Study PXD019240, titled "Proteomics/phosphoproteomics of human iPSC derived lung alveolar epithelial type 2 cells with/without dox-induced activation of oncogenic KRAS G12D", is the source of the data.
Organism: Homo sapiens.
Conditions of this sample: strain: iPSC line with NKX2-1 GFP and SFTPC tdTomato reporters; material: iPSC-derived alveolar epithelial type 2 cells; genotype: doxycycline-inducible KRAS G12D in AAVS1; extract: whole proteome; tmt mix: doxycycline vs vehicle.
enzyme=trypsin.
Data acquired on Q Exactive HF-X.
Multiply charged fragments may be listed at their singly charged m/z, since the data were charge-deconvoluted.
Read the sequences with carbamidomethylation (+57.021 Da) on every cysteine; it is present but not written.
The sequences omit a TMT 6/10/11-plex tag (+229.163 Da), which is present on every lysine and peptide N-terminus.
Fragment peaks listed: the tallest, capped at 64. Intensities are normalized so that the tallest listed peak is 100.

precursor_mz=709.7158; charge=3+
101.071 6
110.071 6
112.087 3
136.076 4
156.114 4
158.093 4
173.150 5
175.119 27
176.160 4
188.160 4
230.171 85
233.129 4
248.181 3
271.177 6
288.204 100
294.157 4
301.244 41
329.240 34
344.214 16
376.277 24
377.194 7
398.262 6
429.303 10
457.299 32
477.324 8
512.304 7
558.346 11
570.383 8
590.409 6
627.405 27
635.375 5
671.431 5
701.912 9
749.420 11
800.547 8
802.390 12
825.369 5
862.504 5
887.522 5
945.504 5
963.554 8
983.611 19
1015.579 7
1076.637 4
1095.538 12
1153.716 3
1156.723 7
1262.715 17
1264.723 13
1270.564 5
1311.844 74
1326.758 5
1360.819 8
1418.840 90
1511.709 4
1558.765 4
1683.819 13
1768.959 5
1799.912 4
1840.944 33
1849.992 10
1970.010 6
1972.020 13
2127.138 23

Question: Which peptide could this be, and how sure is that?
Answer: VQLGPYQPGRPAACDLR
Estimated probability: 99%

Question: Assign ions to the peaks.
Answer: 101.071 (imm. Q); 112.087 (imm. R-NH3); 136.076 (imm. Y); 158.093 (y1-NH3); 175.119 (y1); 230.171 (intact tag); 271.177 (y2-NH3); 288.204 (y2); 301.244 (a1); 329.240 (b1); 429.303 (a2); 457.299 (b2); 570.383 (b3); 627.405 (b4); 802.390 (y7); 887.522 (b6); 1015.579 (b7); 1095.538 (y10-NH3); 2127.138 (parent)

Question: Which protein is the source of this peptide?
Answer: FERM domain-containing protein 8 (FRMD8, Q9BZ67), residues 178 to 194.